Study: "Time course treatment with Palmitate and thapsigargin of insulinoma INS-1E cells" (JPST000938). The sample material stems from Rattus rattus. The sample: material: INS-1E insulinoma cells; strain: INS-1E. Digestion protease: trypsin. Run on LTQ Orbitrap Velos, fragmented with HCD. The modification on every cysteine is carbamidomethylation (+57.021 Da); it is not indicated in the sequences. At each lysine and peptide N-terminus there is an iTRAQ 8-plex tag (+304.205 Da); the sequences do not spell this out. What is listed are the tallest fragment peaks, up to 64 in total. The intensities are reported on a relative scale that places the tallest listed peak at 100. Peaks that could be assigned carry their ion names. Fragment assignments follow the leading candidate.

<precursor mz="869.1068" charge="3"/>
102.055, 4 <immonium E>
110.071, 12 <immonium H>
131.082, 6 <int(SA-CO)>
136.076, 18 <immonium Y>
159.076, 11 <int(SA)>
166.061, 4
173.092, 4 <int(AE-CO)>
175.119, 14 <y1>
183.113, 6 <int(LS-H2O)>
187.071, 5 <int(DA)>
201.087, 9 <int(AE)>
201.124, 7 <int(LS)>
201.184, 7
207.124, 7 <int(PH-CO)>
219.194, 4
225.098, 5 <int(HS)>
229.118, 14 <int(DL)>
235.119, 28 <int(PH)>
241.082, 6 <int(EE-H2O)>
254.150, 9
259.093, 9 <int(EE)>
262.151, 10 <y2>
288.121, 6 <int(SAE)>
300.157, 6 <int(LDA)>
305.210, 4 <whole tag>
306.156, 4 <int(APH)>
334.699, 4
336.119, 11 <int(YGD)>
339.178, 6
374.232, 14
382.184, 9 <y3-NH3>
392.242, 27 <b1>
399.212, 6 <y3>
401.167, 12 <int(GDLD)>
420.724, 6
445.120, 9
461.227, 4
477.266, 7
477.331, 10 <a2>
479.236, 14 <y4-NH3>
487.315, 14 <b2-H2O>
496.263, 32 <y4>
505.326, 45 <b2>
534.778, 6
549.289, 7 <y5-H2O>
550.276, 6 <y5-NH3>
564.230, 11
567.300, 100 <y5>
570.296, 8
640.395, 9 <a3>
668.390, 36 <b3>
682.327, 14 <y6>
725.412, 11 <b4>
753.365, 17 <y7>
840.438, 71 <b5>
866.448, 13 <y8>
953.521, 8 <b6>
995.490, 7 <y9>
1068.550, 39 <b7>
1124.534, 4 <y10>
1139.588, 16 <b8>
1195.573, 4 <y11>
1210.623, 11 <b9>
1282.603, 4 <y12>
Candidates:
1. SLYGDLDAALSAEELADAPHSR (confident)
PTMs: only the fixed ones
Calculated monoisotopic mass: 2604.2974 Da
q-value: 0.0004
Neutral mass: 2604.299 Da